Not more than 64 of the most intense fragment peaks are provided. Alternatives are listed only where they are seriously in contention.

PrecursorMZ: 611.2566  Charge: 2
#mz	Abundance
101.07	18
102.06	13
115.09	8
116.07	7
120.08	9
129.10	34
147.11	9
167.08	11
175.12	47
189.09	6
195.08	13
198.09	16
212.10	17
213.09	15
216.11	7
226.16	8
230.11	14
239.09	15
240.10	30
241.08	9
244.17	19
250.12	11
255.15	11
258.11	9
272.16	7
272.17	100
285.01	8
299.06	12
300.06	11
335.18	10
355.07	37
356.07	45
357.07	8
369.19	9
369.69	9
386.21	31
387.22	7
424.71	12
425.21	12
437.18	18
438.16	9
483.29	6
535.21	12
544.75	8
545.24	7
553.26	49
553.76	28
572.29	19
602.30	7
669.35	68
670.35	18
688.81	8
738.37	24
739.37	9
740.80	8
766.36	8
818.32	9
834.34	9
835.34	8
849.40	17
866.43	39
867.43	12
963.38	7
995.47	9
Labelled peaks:
m/z 272.17: y2
m/z 175.12: y1
m/z 240.10: b2-NH3
m/z 101.07: a1
m/z 239.09: b2-H2O
m/z 535.21: y4-NH3
m/z 255.15: y2-NH3
m/z 995.47: y8-H3PO4
m/z 602.30: precursor-H2O++
m/z 483.29: y7++
Sequences that fit: {"QQAVY(ph)S(ph)LPR": "85%", "QQVAY(ph)S(ph)LPR": "15%"}
These differ by one swap of neighbours.
PTMs: phosphorylation on Y5 and phosphorylation on S6; Formula: C47H78N14O20P2; Monoisotopic mass: 1220.4992 Da; Intensity explained: 23%; Bonds covered: 3 of 8; Order not fixed by the main ion series: A3-L7

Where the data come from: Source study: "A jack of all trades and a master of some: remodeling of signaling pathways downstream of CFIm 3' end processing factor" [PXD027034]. The material is from Homo sapiens. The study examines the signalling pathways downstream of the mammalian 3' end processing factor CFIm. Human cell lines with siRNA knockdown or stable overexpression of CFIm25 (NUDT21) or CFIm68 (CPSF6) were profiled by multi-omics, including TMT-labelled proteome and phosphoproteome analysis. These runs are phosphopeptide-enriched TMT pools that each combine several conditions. The sample: material: cultured cells (cell line). Acquired on Q Exactive HF. The fragment scans are low resolution (about ±0.5 m/z).